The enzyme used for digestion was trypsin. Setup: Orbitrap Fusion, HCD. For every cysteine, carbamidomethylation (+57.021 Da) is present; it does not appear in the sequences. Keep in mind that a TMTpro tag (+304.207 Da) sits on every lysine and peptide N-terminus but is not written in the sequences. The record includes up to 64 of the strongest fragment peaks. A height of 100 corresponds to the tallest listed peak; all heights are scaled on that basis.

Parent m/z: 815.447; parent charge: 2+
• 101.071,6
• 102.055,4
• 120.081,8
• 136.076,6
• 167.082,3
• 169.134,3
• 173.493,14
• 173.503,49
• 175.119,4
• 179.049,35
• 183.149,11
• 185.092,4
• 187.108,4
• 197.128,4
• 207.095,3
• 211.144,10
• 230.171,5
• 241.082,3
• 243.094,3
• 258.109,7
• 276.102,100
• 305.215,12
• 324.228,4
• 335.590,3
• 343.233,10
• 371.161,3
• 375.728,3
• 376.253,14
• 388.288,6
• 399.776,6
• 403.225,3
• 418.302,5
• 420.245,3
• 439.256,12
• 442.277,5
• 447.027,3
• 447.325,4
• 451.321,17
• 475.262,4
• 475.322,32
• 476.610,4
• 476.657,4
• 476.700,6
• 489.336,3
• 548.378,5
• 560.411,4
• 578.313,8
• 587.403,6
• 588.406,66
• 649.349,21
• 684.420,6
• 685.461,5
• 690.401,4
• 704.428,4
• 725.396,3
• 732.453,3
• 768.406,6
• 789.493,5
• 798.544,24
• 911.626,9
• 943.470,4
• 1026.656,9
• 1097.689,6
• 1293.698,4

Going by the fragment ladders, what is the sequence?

The precursor ion at m/z 815.447 carries charge 2+, so its neutral mass is 1628.879 Da.

b series read N-terminus first; origin at a proton (1.007):
b1 376.253: +375.246 = A with the terminal +304.21
b2 475.322: +99.069 = V
b3 588.406: +113.084 = L/I
b4 685.461: +97.055 = P
b5 798.544: +113.083 = L/I
b6 911.626: +113.082 = L/I
b7 1026.656: +115.030 = D
b8 1097.689: +71.033 = A
Spacing between the final b ion and MH+ minus water: 514.19 = an unresolved gap

From these steps alone: AVLPLLDA[514.19]. Leu and Ile weigh the same, so both are written L.

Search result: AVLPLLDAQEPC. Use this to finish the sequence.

- QEPC[Carbamidomethyl]: calculated 514.185, observed 514.19
Total: 1628.877 Da calculated, 1628.879 Da from the precursor.

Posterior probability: 0.99
Fragment matches:
ion	m/z
imm(Q)	101.071
imm(E)	102.055
y1	179.049
int LP-CO	183.149
int LP	211.144
int QE	258.109
y2	276.102
intact tag	305.215
int LPL	324.228
b1	376.253
int PLLD	439.256
a2	447.325
b2	475.322
a3	560.411
b3	588.406
b4	685.461
b5	798.544
b6	911.626
b7	1026.656
b8	1097.689